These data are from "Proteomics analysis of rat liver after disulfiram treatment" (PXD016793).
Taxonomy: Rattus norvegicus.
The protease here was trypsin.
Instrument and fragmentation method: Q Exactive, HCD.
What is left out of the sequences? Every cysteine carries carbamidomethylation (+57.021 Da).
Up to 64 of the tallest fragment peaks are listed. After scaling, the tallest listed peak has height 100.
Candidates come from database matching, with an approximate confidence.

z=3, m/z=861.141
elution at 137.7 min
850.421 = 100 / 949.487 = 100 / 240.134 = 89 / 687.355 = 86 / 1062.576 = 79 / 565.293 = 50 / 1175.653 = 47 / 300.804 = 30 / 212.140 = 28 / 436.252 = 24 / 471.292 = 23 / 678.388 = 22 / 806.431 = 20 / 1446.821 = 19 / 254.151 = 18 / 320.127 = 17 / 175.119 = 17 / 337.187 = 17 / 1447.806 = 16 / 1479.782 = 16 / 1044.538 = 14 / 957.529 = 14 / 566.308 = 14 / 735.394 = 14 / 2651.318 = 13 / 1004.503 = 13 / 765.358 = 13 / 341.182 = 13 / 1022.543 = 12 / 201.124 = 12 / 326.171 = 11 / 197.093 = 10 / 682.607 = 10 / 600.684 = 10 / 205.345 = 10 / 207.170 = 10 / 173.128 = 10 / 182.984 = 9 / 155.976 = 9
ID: (+26)-VNPVEIGAESLASLLIVYPWTQR (90%)
Calculated mass: 2580.3952 Da | Bonds covered: 14 of 22 | Precursor neutral mass: 2580.401 Da
Peaks accounted for:
- y1, 175.119
- y5, 687.355
- y6, 850.421
- y7, 949.487
- y8, 1062.576
- y9, 1175.653
- y12, 1446.821
- b2, 240.134
- b3, 337.187
- b4, 436.252
- b5, 565.293
- b6, 678.388
- b7, 735.394
- b8, 806.431
- b10-H2O, 1004.503
- a2, 212.140
- internal-SL-CO, 173.128
- internal-SL, 201.124
- internal-PVE, 326.171